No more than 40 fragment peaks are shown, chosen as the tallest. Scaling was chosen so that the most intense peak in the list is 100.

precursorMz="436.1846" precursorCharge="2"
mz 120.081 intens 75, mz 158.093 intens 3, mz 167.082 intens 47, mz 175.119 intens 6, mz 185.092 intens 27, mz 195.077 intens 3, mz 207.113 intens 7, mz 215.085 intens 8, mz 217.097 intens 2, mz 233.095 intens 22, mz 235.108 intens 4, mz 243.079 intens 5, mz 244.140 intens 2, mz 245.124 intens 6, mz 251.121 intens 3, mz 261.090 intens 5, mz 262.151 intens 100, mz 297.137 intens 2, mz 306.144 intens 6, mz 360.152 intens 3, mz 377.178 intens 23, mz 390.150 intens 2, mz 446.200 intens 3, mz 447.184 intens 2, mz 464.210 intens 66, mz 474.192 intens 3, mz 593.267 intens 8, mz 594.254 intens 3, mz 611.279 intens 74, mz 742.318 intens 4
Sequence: EMFSDSR (secure, 99%)
Mods: none
Elemental formula: C35H54N10O14S
Monoisotopic mass: 870.3542 Da
Intensity explained: 83%
Bond coverage: 6 of 6
Protein's organism: Homo sapiens
Precursor neutral mass: 870.355 Da
Ions assigned: 262.151 [y2], 120.081 [immonium F], 611.279 [y5], 464.210 [y4], 377.178 [y3], 233.095 [a2], 593.267 [y5-H2O], 207.113 [int. FS-CO], 175.119 [y1], 306.144 [y5^2+], 245.124 [y2-NH3], 243.079 [b2-H2O], 261.090 [b2], 235.108 [int. FS], 742.318 [y6], 446.200 [y4-H2O], 158.093 [y1-NH3], 594.254 [y5-NH3], 360.152 [y3-NH3], 244.140 [y2-H2O], 447.184 [y4-NH3], 390.150 [b3-H2O], 297.137 [y5-H2O^2+], 217.097 [int. FS-H2O]

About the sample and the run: Taxon: Homo sapiens. The protease used was trypsin. MS2 fragmentation method: HCD.